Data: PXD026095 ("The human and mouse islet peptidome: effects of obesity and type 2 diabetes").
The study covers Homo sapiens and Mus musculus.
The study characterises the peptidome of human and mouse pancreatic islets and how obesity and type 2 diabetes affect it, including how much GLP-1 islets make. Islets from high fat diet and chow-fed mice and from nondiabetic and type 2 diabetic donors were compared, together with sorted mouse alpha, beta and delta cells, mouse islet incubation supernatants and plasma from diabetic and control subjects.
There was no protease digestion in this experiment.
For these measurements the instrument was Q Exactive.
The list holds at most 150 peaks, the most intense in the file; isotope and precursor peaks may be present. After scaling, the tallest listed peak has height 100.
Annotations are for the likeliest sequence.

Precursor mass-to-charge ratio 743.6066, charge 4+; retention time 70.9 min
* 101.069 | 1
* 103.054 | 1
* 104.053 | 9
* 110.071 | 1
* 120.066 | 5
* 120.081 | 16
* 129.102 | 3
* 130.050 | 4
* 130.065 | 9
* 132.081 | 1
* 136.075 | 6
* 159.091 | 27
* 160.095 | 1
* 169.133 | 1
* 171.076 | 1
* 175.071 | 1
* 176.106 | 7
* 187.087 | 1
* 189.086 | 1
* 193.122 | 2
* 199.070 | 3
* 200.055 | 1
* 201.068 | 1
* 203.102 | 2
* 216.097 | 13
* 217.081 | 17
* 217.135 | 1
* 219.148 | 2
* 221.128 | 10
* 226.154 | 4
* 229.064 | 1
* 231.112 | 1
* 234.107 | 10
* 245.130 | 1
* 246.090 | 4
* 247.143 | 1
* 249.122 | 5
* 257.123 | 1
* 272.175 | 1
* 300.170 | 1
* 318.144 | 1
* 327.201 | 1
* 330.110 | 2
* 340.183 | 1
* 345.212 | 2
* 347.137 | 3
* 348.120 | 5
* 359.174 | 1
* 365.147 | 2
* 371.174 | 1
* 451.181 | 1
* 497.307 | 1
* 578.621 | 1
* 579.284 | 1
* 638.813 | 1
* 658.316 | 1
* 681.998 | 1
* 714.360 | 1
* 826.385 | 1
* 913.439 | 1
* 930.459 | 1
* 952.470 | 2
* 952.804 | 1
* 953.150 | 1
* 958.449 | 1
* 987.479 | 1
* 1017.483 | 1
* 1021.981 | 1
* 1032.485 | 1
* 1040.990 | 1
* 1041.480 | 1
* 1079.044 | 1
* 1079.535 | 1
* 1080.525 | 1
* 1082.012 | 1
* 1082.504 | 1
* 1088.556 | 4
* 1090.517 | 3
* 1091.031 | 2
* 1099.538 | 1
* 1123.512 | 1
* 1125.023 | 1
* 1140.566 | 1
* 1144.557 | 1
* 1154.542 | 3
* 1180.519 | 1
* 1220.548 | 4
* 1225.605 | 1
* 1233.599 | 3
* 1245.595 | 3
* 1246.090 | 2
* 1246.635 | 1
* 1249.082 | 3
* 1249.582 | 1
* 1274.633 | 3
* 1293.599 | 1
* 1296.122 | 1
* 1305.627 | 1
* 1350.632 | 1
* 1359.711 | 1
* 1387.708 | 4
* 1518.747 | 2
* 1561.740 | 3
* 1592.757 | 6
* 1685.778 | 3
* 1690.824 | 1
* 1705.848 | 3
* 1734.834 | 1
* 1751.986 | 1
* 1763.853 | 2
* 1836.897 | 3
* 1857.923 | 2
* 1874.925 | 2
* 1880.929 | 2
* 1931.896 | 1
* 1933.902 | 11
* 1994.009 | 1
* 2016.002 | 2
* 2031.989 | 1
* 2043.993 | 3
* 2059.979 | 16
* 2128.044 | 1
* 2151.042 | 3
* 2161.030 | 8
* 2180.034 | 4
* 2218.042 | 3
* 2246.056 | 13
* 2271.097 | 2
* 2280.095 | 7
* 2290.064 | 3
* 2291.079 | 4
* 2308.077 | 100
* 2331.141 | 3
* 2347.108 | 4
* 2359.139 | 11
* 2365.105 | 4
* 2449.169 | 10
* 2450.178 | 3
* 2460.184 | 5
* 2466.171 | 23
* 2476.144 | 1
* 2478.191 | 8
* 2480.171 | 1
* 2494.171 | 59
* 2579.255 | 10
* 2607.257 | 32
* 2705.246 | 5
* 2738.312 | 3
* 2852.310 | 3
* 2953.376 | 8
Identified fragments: 120.066: y1 +T; 234.107: y2 +N; 365.147: y3 +M; 2271.097: y18; 249.122: b2 +FT; 451.181: b4 +SD; 1220.548: b10; 1690.824: b14; 1933.902: b16 +QD; 1040.990: b17^2 +F; 2180.034: b18 +V; 1090.517: b18^2; 2308.077: b19 +Q; 1154.542: b19^2; 2494.171: b20 +W; 2607.257: b21 +L; 2738.312: b22 +M; 913.439: b22^3; 2852.310: b23 +N; 216.097: y2-H2O; 217.081: y2-NH3; 347.137: y3-H2O; 348.120: y3-NH3; 1734.834: y14-NH3; 2705.246: y22-H2O; 231.112: b2-H2O; 318.144: b3-H2O; 958.449: b16-H2O^2; 1032.485: b17-NH3^2; 1082.012: b18-NH3^2; 2290.064: b19-H2O; 2476.144: b20-H2O; 221.128: a2; 2280.095: a19; 2466.171: a20; 2579.255: a21; 171.076: internal TS-H2O; 189.086: internal TS; 217.135: internal LM-CO; 219.148: internal FV-CO; 245.130: internal LM; 246.090: internal MN; 247.143: internal FV; 272.175: internal WL-CO; 300.170: internal WL; 359.174: internal LMN; 104.053: imm(M); 120.081: imm(F); 136.075: imm(Y); 159.091: imm(W); 160.095: imm(W)+i; 1082.504: b18-NH3^2+i; 2291.079: b19-H2O+i
Call: FTSDYSKYLDSRRAQDFVQWLMNT
Certainty: highly likely
Mods: none
Elemental formula: C133H195N35O41S
Share of listed intensity explained: 65%
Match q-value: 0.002
Observed mass: 2970.397 Da